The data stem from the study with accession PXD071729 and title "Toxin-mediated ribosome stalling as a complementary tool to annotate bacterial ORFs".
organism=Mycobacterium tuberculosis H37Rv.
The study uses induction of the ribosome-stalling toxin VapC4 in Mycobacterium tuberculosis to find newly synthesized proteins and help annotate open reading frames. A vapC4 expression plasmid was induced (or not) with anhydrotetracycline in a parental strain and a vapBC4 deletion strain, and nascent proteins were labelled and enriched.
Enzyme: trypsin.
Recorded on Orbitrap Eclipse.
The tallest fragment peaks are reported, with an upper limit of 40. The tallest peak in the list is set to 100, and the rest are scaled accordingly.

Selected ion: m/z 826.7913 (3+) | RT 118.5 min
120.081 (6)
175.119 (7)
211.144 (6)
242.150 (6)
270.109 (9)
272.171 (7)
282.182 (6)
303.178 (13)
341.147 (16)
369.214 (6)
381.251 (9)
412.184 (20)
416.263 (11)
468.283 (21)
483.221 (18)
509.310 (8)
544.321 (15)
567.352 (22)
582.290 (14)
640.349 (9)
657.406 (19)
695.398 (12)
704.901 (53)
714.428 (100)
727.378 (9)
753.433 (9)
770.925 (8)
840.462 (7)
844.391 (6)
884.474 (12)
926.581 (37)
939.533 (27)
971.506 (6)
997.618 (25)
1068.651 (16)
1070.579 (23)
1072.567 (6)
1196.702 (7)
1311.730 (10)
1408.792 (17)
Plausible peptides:
#1 VSPLAVQMIMPN[Deamidated]GAAAVIGLQLGAR (0.98)
Modifications: deamidation on N12
Formula: C109H188N30O31S2
Monoisotopic mass: 2477.3498 Da
Error: +0.9 ppm
Intensity explained: 83%
Cleavages seen: 14 of 24
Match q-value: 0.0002
Protein match: 3-oxoacyl-[acyl-carrier-protein] synthase 1 (kasA, P9WQD9)
Observed mass: 2477.352 Da
Order taken from the database: V1-A5, Q7-I9, N12-A14, V17-I18, G23-A24
Marked peaks: y1 at 175.119 | y3 at 303.178 | y4 at 416.263 | y5 at 544.321 | y6 at 657.406 | y7 at 714.428 | y9 at 926.581 | y10 at 997.618 | y11 at 1068.651 | y14 at 1311.730 | y15 at 1408.792 | y15++ at 704.901 | b5 at 468.283 | b6 at 567.352 | b9 at 939.533 | b10 at 1070.579 | internal PL at 211.144 | internal LQ at 242.150 | internal PN[Deamidated]G at 270.109 | internal PLA at 282.182 | internal PN[Deamidated]GA at 341.147 | internal SPLA at 369.214 | internal PLAV at 381.251 | internal PN[Deamidated]GAA at 412.184 | internal PN[Deamidated]GAAA at 483.221 | internal PLAVQ at 509.310 | internal PLAVQM at 640.349